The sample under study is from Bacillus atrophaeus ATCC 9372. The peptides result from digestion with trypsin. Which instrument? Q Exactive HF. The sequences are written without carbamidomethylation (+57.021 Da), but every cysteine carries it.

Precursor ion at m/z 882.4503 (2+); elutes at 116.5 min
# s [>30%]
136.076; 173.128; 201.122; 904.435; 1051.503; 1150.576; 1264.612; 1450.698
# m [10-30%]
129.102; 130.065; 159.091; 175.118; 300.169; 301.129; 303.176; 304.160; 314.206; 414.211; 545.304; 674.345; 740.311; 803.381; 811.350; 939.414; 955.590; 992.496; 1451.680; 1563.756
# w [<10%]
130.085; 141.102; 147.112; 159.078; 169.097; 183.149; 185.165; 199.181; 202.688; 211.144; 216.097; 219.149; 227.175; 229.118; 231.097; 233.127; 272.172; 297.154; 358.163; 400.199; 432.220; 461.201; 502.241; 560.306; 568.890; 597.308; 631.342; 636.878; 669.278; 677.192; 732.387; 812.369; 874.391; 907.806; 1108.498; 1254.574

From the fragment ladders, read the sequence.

Precursor m/z 882.4503, charge 2+, neutral mass 1762.886 Da.

y ions, from the C-terminus, starting at water plus a proton (19.018):
y1 175.118: +156.100 = R
y2 303.176: +128.058 = Q
y3 432.220: +129.044 = E
y4 545.304: +113.084 = L/I
y5 674.345: +129.041 = E
y6 803.381: +129.036 = E
y7 904.435: +101.054 = T
y8 1051.503: +147.068 = F
y9 1150.576: +99.073 = V
y10 1264.612: +114.036 = N
y11 1450.698: +186.086 = W
The whole peptide (MH+) lies 313.20 above the last y ion, matching a stretch that the mass alone does not identify

b series, N-terminal end first, starting from the mass of a proton (1.007):
b2 201.122: +200.115 = maybe L/I + S, or T + V; order not shown
b3 314.206: +113.084 = L/I

From these steps alone: <gap 200.115>LWNVFTEELEQR. Mass does not tell L from I, so L stands for either.

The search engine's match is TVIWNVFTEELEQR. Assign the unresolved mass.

200.115 Da is TV, whose residues add up to 200.116.
Its calculated mass is 1762.889 Da, and the precursor gives 1762.886.

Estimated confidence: secure, 99%
Ion assignments: 159.091: imm(W), 173.128: a2, 175.118: y1, 201.122: b2, 231.097: internal TE, 300.169: internal IW, 301.129: internal WN, 303.176: y2, 314.206: b3, 400.199: internal WNV, 414.211: y3-18, 432.220: y3, 545.304: y4, 597.308: b5-17, 674.345: y5, 803.381: y6, 904.435: y7, 1051.503: y8, 1150.576: y9, 1264.612: y10, 1450.698: y11, 1563.756: y12
Likely co-fragmented peptide: IVMGQNLYGYDWTLPYTAGGDLAK, charge 3, m/z 882.77; its peaks: 147.112: y1, 560.306: y6, 631.342: y7, 732.387: y8, 992.496: y10, 1254.574: b11